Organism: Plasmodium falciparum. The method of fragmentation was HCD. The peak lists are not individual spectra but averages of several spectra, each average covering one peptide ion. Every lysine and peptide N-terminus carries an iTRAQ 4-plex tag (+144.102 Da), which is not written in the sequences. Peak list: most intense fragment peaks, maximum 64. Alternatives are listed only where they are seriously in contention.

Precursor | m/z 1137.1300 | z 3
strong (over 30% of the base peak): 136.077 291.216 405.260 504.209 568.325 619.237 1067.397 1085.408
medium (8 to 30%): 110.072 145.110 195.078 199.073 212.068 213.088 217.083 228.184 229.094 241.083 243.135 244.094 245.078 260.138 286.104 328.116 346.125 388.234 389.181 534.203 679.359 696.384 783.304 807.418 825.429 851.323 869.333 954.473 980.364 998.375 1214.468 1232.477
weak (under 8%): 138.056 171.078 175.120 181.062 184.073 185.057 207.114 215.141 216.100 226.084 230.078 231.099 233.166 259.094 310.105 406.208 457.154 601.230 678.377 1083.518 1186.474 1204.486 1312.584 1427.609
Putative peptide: DEDDYSESFIETDEYDDNEEEQYNK
Match probability: 0.99
Other candidates: none
Formula: C138[13C]6H201N31[15N]2O63; Theoretical neutral mass: 3408.3681 Da; Explained intensity: 84%; Bond coverage: 17 of 24
Peak annotations:
619.24: b4
291.22: y1
405.26: y2
1067.40: b8-18
568.33: y3
136.08: immonium Y
504.21: b3
1085.41: b8
998.38: b7
145.11: cleaved tag
869.33: b6
245.08: ED internal
1214.47: b9-18
851.32: b6-18
217.08: SE internal
696.38: y4
679.36: y4-17
980.36: b7-18
825.43: y5
260.14: b1
954.47: y6
199.07: SE-18 internal
388.23: y2-17
244.09: NE internal
389.18: b2
1232.48: b9
243.14: IE internal
807.42: y5-18
241.08: EE-18 internal
328.12: ETD-18 internal
346.13: ETD internal
213.09: ET-18 internal
1427.61: y10
1204.49: a9
230.08: DN internal
259.09: EE internal
231.10: ET internal
226.08: NE-18 internal
601.23: b4-18
215.14: IE-28 internal
1083.52: y7
678.38: y4-18
1312.58: y9
216.10: NE-28 internal